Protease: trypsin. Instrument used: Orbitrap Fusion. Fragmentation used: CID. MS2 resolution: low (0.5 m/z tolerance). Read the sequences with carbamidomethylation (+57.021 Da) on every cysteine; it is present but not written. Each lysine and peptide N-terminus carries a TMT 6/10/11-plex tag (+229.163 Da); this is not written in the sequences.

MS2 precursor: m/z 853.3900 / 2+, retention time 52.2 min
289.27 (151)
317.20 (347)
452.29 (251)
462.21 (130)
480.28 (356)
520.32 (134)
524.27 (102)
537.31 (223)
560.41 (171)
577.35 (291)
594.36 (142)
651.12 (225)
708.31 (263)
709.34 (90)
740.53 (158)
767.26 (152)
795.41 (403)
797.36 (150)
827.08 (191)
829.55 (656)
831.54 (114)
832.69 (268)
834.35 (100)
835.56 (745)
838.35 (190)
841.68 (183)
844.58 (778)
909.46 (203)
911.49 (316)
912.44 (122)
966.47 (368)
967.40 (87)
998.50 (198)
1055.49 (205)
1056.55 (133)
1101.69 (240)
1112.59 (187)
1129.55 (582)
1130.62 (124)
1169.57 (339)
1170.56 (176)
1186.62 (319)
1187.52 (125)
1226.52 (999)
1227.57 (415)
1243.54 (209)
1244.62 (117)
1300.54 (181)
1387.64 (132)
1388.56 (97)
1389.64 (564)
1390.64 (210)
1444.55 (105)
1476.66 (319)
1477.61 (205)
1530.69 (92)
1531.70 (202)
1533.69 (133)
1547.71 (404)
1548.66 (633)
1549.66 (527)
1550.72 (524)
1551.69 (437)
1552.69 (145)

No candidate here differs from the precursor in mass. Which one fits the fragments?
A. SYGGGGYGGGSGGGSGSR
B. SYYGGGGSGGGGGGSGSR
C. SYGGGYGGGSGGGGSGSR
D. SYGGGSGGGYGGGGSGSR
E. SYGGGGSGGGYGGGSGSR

Choose E, SYGGGGSGGGYGGGSGSR. Matched b and y ions per candidate: 22 for A, 14 for B, 20 for C, 23 for D and 27 for E.

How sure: near certain
Annotated peaks: 289.27 (a1); 317.20 (b1); 452.29 (a2); 462.21 (b2-H2O); 480.28 (b2); 520.32 (y6); 537.31 (b3); 577.35 (y7); 594.36 (b4); 708.31 (b6); 709.34 (b6 isotope); 795.41 (b7); 797.36 (y9); 834.35 (b8-H2O); 844.58 (parent-H2O 2+); 909.46 (b9); 911.49 (y11); 912.44 (y11 isotope); 966.47 (b10); 967.40 (b10 isotope); 998.50 (y12); 1055.49 (y13); 1056.55 (y13 isotope); 1112.59 (y14); 1129.55 (b11); 1130.62 (b11 isotope); 1169.57 (y15); 1170.56 (y15 isotope); 1186.62 (b12); 1187.52 (b12 isotope); 1226.52 (y16); 1227.57 (y16 isotope); 1243.54 (b13); 1244.62 (b13 isotope); 1300.54 (b14); 1387.64 (b15); 1388.56 (b15 isotope); 1389.64 (y17); 1390.64 (y17 isotope); 1444.55 (b16); 1531.70 (b17)